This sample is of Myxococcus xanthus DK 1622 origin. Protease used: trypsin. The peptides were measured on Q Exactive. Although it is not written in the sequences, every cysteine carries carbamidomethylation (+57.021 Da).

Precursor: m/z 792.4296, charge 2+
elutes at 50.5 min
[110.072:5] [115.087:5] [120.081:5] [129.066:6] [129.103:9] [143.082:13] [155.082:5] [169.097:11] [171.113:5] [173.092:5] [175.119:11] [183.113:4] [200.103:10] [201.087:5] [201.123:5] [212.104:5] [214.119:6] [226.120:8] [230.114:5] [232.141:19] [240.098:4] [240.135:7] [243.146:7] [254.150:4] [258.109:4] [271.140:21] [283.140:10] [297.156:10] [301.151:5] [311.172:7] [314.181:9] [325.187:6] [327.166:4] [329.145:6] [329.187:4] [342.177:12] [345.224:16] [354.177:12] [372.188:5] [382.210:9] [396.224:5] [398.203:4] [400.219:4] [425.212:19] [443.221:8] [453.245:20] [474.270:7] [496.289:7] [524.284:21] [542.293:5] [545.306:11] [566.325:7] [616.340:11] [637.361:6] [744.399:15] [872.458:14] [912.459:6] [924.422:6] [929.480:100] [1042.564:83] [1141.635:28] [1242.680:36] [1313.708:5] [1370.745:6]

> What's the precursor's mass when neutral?
Take the m/z, subtract 1.00728, multiply what remains by 2, and you get 1582.845 Da.

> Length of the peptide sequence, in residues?
17 amino acid residues.

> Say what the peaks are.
[(175.119, "y1"), (232.141, "y2"), (345.224, "y3"), (474.270, "y4"), (545.306, "y5"), (616.340, "y6"), (744.399, "y7"), (872.458, "y8"), (929.480, "y9"), (1042.564, "y10"), (1141.635, "y11"), (1242.680, "y12"), (1313.708, "y13"), (1370.745, "y14"), (143.082, "b2"), (214.119, "b3"), (271.140, "b4"), (342.177, "b5"), (443.221, "b6"), (542.293, "b7"), (912.459, "y9-NH3"), (425.212, "b6-H2O"), (524.284, "b7-H2O"), (637.361, "b8-H2O"), (115.087, "a2"), (243.146, "a4"), (314.181, "a5"), (129.066, "internal AG"), (155.082, "internal AT-H2O"), (171.113, "internal LG"), (173.092, "internal AT"), (183.113, "internal TV-H2O"), (200.103, "internal QA"), (201.087, "internal AE"), (201.123, "internal TV"), (212.104, "internal GAT-H2O"), (230.114, "internal GAT"), (301.151, "internal AGAT")]

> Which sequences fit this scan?
AAAGATVLGQQAAELGR
Assignment confidence: 0.99

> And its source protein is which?
Adenylate/guanylate cyclase domain protein (MXAN_4188, Q1D4R0), residues 250 to 266.

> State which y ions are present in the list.
y1, y2, y3, y4, y5, y6, y7, y8, y9, y10, y11, y12, y13 and y14.

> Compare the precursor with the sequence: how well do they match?
The m/z should be 792.4286 in theory, so the error is +1.2 ppm.

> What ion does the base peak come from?
Ion y9 is the peak at m/z 929.480: the last 9 residues (GQQAAELGR), charge 1+.